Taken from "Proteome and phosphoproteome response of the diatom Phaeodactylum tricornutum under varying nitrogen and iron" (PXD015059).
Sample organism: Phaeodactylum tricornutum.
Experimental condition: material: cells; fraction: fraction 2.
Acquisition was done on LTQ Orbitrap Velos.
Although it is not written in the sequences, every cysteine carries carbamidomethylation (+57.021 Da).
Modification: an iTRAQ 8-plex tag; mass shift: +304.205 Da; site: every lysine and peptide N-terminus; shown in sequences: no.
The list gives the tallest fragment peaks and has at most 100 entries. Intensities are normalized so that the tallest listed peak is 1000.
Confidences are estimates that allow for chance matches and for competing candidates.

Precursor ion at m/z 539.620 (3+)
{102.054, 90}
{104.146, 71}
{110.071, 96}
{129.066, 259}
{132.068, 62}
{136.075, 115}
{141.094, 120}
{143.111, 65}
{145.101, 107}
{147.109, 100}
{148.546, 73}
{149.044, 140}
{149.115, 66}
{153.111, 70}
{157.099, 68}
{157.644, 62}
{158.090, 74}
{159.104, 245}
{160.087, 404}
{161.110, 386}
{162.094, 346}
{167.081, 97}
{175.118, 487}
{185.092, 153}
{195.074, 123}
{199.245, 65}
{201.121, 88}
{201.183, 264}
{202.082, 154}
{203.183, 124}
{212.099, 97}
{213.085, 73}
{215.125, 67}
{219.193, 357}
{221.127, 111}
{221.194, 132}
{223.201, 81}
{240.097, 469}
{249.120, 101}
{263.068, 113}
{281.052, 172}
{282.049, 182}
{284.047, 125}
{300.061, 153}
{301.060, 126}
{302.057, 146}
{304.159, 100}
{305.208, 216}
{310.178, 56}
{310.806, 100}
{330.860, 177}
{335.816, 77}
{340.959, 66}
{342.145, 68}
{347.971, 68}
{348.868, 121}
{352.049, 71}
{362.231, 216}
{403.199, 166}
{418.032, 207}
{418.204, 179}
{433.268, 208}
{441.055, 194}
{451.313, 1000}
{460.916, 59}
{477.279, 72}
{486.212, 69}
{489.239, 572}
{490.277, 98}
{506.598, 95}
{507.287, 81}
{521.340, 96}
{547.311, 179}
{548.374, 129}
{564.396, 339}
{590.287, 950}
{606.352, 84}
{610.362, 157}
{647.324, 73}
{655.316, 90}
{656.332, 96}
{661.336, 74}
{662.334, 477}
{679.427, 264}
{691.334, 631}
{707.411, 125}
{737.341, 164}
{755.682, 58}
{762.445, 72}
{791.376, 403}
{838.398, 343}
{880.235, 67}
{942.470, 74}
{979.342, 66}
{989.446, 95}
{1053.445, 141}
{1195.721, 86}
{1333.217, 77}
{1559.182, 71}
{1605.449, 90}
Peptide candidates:
1. GANDEM(ox)DLK | 0.99
Formula: C53[13C]14H113N17[15N]2O24S
Matched intensity: 21%
Cleavages seen: 8 of 8
Residues the ladder does not order: none
Peak identities:
ion	m/z
imm(E)	102.054
cleaved tag	305.208
b(1)	362.231
b(2)	433.268
y(1)	451.313
b(3)	547.311
y(2)	564.396
b(4)	662.334
y(3)	679.427
b(5)	791.376
b(7)-CH4SO	989.446
b(7)	1053.445